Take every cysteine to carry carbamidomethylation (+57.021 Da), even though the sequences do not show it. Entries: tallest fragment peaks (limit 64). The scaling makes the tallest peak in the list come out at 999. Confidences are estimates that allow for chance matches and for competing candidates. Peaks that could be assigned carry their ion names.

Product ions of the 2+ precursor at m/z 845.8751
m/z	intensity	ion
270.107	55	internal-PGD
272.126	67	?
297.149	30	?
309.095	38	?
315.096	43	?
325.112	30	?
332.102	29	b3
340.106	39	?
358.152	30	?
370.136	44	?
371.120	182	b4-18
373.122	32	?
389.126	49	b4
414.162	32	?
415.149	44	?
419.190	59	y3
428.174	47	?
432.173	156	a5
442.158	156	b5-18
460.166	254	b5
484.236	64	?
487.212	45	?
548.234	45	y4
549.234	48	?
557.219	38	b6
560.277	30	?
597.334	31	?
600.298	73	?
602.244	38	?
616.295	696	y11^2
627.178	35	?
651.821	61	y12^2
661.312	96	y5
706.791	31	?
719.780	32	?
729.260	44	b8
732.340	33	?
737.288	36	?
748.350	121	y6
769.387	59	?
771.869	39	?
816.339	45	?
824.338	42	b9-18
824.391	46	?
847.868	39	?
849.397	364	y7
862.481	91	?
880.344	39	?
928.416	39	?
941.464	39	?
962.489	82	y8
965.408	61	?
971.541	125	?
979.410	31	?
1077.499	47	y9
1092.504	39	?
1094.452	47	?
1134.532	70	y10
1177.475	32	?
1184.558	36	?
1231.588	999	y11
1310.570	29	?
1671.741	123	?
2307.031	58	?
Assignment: ESDGAPGDLTSLEN(deam)ER
ID confidence: fairly high, 95%
Modifications: deamidation on N14
Chemical formula: C67H107N19O32
Calculated mass: 1689.7330 Da
Share of listed intensity explained: 65%
Backbone bonds with an ion: 11 of 15
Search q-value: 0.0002
Observed mass: 1689.736 Da
Residues whose order the peaks leave open: E1-D3, N14-R16

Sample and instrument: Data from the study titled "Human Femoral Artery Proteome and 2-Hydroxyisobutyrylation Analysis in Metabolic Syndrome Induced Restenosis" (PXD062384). This sample is of Homo sapiens origin. The protease used was trypsin. Data acquired on timsTOF Pro. Peaks come from MaxQuant's processed lists, in which most multiply charged fragments are given as 1+.